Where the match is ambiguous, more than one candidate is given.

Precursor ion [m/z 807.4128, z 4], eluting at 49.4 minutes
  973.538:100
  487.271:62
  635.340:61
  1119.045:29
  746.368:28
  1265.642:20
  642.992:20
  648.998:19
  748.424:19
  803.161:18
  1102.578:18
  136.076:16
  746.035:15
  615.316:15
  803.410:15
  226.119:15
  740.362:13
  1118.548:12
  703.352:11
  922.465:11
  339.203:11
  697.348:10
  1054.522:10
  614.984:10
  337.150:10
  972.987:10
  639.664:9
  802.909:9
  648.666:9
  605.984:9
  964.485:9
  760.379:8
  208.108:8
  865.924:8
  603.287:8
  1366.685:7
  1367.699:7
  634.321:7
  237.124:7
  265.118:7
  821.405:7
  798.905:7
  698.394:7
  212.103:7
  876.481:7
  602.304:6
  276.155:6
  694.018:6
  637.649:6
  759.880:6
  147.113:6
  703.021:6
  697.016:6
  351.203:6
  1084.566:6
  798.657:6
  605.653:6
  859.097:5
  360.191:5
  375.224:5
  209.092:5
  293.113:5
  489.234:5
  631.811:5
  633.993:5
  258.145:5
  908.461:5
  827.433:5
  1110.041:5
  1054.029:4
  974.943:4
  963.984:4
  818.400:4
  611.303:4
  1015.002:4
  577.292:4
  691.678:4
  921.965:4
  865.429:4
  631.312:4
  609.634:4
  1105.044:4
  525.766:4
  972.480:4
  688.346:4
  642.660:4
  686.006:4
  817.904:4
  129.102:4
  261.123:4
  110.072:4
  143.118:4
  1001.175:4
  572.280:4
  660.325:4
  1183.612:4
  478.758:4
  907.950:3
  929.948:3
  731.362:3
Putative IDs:
- QPAVSHPGHRPDKEPNLTYEPQLPYVEK [90%]
Molecular formula: C145H220N40O44
Mass error: +0.4 ppm
Matched intensity: 64%
Bonds covered: 12 of 27
From protein: Tight junction protein 1 (TJP1, Q07157)
Neutral mass: 3225.622 Da
Peak annotations:
imm H: 110.07
y1-H2O: 129.10
imm Y: 136.08
y1: 147.11
b2-H2O: 208.11
b2-NH3: 209.09
internal PN: 212.10
b2: 226.12
internal TY-CO: 237.12
y2-H2O: 258.15
internal PY: 261.12
internal TY: 265.12
y2: 276.16
internal YE: 293.11
internal PQL: 339.20
internal PYV: 360.19
y3: 375.22
y8-NH3^2: 478.76
y8^2: 487.27
internal PYVE: 489.23
b10-NH3^2: 525.77
b6-H2O: 602.30
b6-NH3: 603.29
b12-H2O^2: 631.31
b12-NH3^2: 631.81
y5: 635.34
internal PGHRPD: 660.33
y17^3: 688.35
y6: 748.42
b14-H2O^2: 759.88
b14-NH3^2: 760.38
prec-H2O^4: 802.91
prec-NH3^4: 803.16
prec-NH3^4 13C: 803.41
b16-H2O^2: 865.43
b16-NH3^2: 865.92
y7: 876.48
b17-H2O^2: 921.97
b17-NH3^2: 922.47
b18-NH3^2: 972.99
y8: 973.54
y26^3: 1001.18
b19-H2O^2: 1054.03
b19-NH3^2: 1054.52
y9-H2O: 1084.57
y9: 1102.58
b20-H2O^2: 1118.55
b20-NH3^2: 1119.05
y10: 1265.64
y11: 1366.69
y11 13C: 1367.70

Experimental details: The sample material stems from Homo sapiens. Sample details: material: kidney tissue; method: LC-MS/MS, Q Exactive HF. Proteins were digested with trypsin. Ions fragmented via HCD.